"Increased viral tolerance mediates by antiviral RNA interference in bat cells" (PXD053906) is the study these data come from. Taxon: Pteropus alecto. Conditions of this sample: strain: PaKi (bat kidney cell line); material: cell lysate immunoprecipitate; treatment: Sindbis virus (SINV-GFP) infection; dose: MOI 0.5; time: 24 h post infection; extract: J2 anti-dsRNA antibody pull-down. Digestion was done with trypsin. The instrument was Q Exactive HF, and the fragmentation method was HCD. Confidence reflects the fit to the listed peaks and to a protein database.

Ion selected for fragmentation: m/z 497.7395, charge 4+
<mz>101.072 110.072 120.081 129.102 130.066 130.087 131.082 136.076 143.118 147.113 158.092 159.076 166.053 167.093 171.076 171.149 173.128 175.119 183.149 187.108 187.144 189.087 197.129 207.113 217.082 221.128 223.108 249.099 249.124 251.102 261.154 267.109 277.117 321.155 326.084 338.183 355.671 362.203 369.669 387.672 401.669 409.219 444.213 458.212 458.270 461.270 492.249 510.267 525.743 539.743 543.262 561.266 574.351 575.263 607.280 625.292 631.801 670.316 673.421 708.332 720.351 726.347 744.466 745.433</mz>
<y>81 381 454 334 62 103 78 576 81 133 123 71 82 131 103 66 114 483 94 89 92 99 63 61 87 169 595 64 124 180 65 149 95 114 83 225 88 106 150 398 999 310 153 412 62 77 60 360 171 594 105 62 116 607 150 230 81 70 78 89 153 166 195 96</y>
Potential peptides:
1. HEM[Oxidation]PPH[Carbamidomethyl]IYAITDTAYR (fair)
Marked peaks:
175.119,y1
338.183,y2
409.219,y3
510.267,y4
625.292,y5
726.347,y6
267.109,b2
401.669,b6^2+
458.212,b7^2+
539.743,b8^2+
575.263,b9^2+
631.801,b10^2+
158.092,y1-NH3
321.155,y2-NH3
607.280,y5-H2O
708.332,y6-H2O
249.099,b2-H2O
189.087,internal-TD-CO
217.082,internal-TD
110.072,imm(H)
136.076,imm(Y)